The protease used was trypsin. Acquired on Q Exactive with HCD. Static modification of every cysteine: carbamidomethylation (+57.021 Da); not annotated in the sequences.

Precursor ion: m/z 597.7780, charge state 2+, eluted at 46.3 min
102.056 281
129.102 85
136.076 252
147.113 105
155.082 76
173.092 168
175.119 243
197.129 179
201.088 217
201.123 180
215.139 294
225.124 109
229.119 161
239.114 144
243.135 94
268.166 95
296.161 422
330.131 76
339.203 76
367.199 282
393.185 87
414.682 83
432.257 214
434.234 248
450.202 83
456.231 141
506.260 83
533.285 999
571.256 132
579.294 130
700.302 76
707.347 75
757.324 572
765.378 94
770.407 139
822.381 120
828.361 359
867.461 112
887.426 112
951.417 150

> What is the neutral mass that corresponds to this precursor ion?
Neutral mass: 1193.541 Da; formula: (m/z − 1.00728) × 2.

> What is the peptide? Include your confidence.
(-17.03)-QLAAAGEDSGHR
ID confidence: 99%
Alternative assignments: n/a

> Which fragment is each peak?
102.056 = immonium E, 175.119 = y1, 197.129 = a2, 225.124 = b2, 268.166 = a3, 296.161 = b3, 339.203 = a4, 367.199 = b4, 414.682 = y8(2+), 450.202 = y9(2+), 456.231 = y4, 571.256 = y5, 700.302 = y6, 757.324 = y7, 828.361 = y8

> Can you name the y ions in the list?
y1, y4, y5, y6, y7, y8 and y9.

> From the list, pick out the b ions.
b2, b3 and b4.